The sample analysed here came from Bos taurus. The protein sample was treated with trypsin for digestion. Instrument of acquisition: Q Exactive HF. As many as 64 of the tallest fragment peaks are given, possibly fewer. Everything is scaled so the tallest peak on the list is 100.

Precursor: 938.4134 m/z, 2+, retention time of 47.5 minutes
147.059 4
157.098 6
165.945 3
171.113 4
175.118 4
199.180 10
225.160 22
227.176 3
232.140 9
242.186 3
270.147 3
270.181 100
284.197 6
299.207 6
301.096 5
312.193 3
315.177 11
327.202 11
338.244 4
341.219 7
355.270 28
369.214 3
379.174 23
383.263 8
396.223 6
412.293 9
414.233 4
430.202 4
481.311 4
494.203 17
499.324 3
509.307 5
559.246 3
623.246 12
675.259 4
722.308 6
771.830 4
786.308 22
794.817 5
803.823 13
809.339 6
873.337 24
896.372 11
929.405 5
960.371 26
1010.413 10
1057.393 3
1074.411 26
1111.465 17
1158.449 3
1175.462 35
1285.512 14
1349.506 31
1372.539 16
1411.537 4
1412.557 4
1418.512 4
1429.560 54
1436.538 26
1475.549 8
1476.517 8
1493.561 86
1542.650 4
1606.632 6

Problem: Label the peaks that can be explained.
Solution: 270.181 [b3+], 1493.561 [y13+], 1429.560 [y13-CH4SO+], 1175.462 [y10+], 1349.506 [y11+], 355.270 [a4+], 1074.411 [y9+], 1436.538 [y12+], 960.371 [y8+], 873.337 [y7+], 379.174 [y3+], 786.308 [y6+], 1111.465 [y10-CH4SO+], 494.203 [y4+], 1372.539 [y12-CH4SO+], 1285.512 [y11-CH4SO+], 803.823 [y14++], 623.246 [y5+], 896.372 [y8-CH4SO+], 315.177 [y3-CH4SO+], 1010.413 [y9-CH4SO+], 199.180 [int LI-CO], 232.140 [y2+], 1475.549 [y13-H2O+], 1476.517 [y13-NH3+], 383.263 [b4+], 341.219 [int GLIG], 809.339 [y7-CH4SO+], 284.197 [int GLI], 1606.632 [y14+], 157.098 [b2+], 722.308 [y6-CH4SO+], 929.405 [precursor-H2O++], 509.307 [b6-H2O+], 794.817 [y14-H2O++], 171.113 [int GL], 1542.650 [y14-CH4SO+], 430.202 [y4-CH4SO+], 175.118 [y1+], 675.259 [y11++], 771.830 [y14-CH4SO++], 1418.512 [y12-H2O+], 559.246 [y5-CH4SO+], 1158.449 [y10-NH3+], 227.176 [int LI], 1057.393 [y9-NH3+], 242.186 [a3+]

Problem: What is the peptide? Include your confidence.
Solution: VGLIGSC(+71.04)TNSSYEDM(+15.99)GR (prob. 0.99)

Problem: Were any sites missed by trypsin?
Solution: No, none.

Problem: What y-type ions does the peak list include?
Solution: y1, y2, y3, y4, y5, y6, y7, y8, y9, y10, y11, y12, y13 and y14.

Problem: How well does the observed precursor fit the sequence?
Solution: Against the calculated m/z of 938.4142, the error is -0.9 ppm.